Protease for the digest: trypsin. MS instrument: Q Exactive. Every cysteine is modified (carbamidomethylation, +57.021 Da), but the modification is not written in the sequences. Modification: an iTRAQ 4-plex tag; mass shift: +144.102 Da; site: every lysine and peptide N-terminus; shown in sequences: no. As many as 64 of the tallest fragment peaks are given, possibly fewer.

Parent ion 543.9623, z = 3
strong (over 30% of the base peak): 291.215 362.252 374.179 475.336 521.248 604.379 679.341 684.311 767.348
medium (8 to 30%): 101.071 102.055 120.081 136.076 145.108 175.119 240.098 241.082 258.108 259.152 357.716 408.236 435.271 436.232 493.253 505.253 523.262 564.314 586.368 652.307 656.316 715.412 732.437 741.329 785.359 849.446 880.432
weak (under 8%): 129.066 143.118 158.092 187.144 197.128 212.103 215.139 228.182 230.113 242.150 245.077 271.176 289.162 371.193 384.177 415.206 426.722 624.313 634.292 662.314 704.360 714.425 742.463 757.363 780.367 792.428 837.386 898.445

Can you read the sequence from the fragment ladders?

At charge 3+, a precursor m/z of 543.9623 gives a neutral mass of 1628.865 Da.

From the C-terminus, the y series, with water plus one proton (19.018) as its origin:
y1 291.215: +272.197 = K(+144.10)
y2 362.252: +71.037 = A
y3 475.336: +113.084 = L/I
y4 604.379: +129.043 = E
y5 732.437: +128.058 = Q
Whole peptide (MH+) minus the last y ion: 897.44 = an unread stretch

Take a proton (1.007) as the start and read the b series from the N-terminus:
b1 259.152: +258.145 = N with the terminal +144.10
b2 374.179: +115.027 = D
b3 521.248: +147.069 = F
b4 684.311: +163.063 = Y
b5 785.359: +101.048 = T
b6 898.445: +113.086 = L/I

Match: NDFYTIQELAK, calculated mass 1628.865 Da. The steps do not tell L from I, so the letters chosen there are not shown by the ladders.

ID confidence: 0.99
Marked peaks: [(291.22, "y1"), (362.25, "y2"), (475.34, "y3"), (604.38, "y4"), (732.44, "y5"), (259.15, "b1"), (374.18, "b2"), (521.25, "b3"), (684.31, "b4"), (785.36, "b5"), (898.45, "b6"), (586.37, "y4-H2O"), (714.43, "y5-H2O"), (715.41, "y5-NH3"), (357.72, "y5-H2O^2+"), (767.35, "b5-H2O"), (880.43, "b6-H2O"), (493.25, "a3"), (656.32, "a4"), (757.36, "a5"), (187.14, "int(TI-CO)"), (197.13, "int(TI-H2O)"), (215.14, "int(TI)"), (230.11, "int(QE-CO)"), (240.10, "int(QE-H2O)"), (242.15, "int(IQ)"), (258.11, "int(QE)"), (371.19, "int(IQE)"), (101.07, "imm Q"), (102.06, "imm E"), (120.08, "imm F"), (136.08, "imm Y"), (145.11, "intact tag")]